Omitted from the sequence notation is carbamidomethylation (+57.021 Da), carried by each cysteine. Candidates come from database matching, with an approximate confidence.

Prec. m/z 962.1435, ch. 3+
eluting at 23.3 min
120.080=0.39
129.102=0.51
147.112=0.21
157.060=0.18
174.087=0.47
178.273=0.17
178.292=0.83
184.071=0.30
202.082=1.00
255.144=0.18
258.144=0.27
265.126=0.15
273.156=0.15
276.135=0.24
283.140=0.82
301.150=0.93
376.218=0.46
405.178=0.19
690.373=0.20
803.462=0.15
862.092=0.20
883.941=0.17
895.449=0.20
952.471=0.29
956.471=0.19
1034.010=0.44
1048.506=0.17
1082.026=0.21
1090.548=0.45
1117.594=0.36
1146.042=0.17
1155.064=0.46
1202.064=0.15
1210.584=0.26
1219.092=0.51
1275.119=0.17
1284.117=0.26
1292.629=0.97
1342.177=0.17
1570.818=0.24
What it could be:
#1 NSVFQEIYHEREEYEKLNSLTQK | 99%
PTMs: none; Elemental formula: C127H194N34O43; Error: +1.7 ppm; Share of listed intensity explained: 80%; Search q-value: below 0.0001; Source protein: Serine/threonine-protein kinase 31 (Stk31, Q99MW1)
Fragment ions:
ion	m/z
y1	147.112
y3	376.218
y6	690.373
y7	803.462
y14 2+	883.941
y15 2+	952.471
y16 2+	1034.010
y17 2+	1090.548
y19 2+	1219.092
y20 2+	1292.629
y20 3+	862.092
y21 2+	1342.177
b2	202.082
b3	301.150
b18 2+	1155.064
y1-H2O	129.102
y2-NH3	258.144
y17-NH3 2+	1082.026
y19-NH3 2+	1210.584
y20-NH3 2+	1284.117
b2-H2O	184.071
b3-H2O	283.140
b18-H2O 2+	1146.042
a2	174.087
a3	273.156
parent-NH3 3+	956.471
int. FQ	276.135
int. FQE	405.178
imm(F)	120.080

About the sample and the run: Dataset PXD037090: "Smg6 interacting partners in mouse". Material from Mus musculus was analysed. Experimental condition: material: chromatoid body from testis; genotype: Smg6 germ-cell conditional knockout (Ngn3-Cre); extract: DDX4 immunoprecipitation (chromatoid body isolation). Proteolysis: trypsin. Peptides were fragmented with HCD and the spectra were recorded on LTQ Orbitrap Elite.